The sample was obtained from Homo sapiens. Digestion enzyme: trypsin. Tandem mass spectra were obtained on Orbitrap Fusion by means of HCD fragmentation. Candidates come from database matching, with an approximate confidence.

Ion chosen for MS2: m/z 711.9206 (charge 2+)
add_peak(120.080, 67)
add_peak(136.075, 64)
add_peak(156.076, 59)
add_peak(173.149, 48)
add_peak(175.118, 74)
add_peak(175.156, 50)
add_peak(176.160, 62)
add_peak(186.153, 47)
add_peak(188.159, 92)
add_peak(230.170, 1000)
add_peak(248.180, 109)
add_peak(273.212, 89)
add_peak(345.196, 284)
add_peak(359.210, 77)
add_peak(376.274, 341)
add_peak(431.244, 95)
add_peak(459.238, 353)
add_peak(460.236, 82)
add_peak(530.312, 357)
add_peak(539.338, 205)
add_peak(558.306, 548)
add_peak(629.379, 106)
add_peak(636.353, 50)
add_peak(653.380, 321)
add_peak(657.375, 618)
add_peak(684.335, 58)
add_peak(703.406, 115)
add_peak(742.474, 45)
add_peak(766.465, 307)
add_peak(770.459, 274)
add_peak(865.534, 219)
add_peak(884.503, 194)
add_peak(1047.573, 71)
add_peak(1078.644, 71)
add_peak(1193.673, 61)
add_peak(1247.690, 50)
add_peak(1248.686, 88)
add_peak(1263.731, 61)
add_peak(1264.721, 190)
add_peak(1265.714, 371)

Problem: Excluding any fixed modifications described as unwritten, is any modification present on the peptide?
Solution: Yes, specifically a TMT 6/10/11-plex tag on the N-terminus, deamidation on N1 and a TMT 6/10/11-plex tag on K8.

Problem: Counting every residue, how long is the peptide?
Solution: A total of 8 residues.

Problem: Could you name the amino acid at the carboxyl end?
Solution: K, that is, lysine.

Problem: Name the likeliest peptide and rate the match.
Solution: [TMT6plex]-N[Deamidated]NVVINYK[TMT6plex] [firm]

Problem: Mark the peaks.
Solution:
136.08,imm Y
230.17,tag ion
345.20,b1+
376.27,y1+
431.24,a2+
459.24,b2+
530.31,a3+
539.34,y2+
558.31,b3+
629.38,a4+
636.35,y3-NH3+
653.38,y3+
657.38,b4+
703.41,p-NH3++
766.47,y4+
770.46,b5+
865.53,y5+
884.50,b6+
1047.57,b7+
1078.64,y7+

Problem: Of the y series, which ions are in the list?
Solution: y1, y2, y3, y4, y5 and y7.

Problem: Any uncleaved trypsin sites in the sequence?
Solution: None were missed.